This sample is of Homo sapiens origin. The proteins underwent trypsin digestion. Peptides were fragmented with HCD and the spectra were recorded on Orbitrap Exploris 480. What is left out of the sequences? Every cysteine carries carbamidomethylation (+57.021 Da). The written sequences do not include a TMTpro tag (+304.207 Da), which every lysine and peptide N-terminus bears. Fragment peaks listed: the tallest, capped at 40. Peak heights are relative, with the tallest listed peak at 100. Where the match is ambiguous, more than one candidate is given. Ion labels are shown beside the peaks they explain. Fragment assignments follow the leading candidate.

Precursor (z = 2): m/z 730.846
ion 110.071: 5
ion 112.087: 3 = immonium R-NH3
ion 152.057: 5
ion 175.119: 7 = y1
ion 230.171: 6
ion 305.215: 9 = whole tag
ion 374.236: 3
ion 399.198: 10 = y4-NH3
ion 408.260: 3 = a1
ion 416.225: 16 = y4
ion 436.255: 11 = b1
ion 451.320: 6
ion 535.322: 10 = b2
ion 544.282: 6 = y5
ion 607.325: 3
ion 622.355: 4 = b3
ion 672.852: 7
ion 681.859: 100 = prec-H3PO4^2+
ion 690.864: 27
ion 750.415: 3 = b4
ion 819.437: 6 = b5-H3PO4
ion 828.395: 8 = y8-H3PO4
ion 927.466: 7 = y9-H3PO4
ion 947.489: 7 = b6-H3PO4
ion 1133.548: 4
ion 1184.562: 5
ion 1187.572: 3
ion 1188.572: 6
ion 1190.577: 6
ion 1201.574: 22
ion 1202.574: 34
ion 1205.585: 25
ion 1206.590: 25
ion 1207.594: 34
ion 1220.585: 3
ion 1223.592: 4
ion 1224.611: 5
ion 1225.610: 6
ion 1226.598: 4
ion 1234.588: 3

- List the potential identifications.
  MVSQS[Phospho]QPGSR
Reliability: 99%
Also possible: nothing close

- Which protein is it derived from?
  CLIP-associating protein 2 (CLASP2, O75122), residues 451 to 460.

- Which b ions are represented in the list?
  b1, b2, b3 and b4.